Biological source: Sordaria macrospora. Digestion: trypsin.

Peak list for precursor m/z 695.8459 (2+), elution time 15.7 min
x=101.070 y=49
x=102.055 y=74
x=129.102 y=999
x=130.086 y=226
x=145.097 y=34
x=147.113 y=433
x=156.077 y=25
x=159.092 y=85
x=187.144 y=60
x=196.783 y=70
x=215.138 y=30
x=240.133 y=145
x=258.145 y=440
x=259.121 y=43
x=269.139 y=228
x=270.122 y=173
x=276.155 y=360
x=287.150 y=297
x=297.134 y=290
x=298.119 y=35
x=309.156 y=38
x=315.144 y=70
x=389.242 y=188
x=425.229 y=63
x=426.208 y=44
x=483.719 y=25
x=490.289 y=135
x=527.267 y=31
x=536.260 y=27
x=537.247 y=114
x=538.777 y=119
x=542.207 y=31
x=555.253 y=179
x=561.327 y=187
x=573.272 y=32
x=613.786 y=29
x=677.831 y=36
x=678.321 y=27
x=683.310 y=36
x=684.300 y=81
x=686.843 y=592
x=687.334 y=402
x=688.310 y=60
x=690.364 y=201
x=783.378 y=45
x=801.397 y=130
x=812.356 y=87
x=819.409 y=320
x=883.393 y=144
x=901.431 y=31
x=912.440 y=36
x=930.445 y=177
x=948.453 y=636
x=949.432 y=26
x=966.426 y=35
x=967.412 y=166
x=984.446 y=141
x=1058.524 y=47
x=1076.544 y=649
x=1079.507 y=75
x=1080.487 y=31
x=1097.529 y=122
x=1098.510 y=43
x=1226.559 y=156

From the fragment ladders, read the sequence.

The precursor ion (m/z 695.8459, charge 2+) has a neutral mass of 1389.677 Da.

From the C-terminus, the y series, with water plus one proton (19.018) as its origin:
y1 147.113: +128.095 = K
y2 276.155: +129.042 = E
y3 389.242: +113.087 = L/I
y4 490.289: +101.047 = T
y5 561.327: +71.038 = A
y6 690.364: +129.037 = E
y7 819.409: +129.045 = E
y8 948.453: +129.044 = E
y9 1076.544: +128.091 = K
Last y -> MH+ (whole peptide): 314.14 = maybe Q + W; order not shown

Reading, N- to C-terminus: <gap 314.14>KEEEATLEK (unresolved stretches are given as masses). Any L could be I.

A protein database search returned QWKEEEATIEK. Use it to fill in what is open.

314.14 = QW (calculated 314.138)
Its calculated mass is 1389.678 Da, and the precursor gives 1389.677.

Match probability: 99%
Peak labels:
a1 101.070
immonium E 102.055
y1-H2O 129.102
y1-NH3 130.086
y1 147.113
immonium W 159.092
internal-TI-CO 187.144
internal-TI 215.138
y2-H2O 258.145
y2 276.155
a2 287.150
b2-H2O 297.134
b2-NH3 298.119
b2 315.144
y3 389.242
b3-H2O 425.229
b3-NH3 426.208
y4 490.289
y9++ 538.777
b4-NH3 555.253
y5 561.327
b10-H2O++ 613.786
b5-H2O 683.310
b5-NH3 684.300
precursor-H2O++ 686.843
precursor-NH3++ 687.334
y6 690.364
y7-H2O 801.397
b6-H2O 812.356
y7 819.409
b7-H2O 883.393
y8-H2O 930.445
y8 948.453
b8-H2O 984.446
y9-H2O 1058.524
y9 1076.544
b9-H2O 1097.529
b9-NH3 1098.510
b10-H2O 1226.559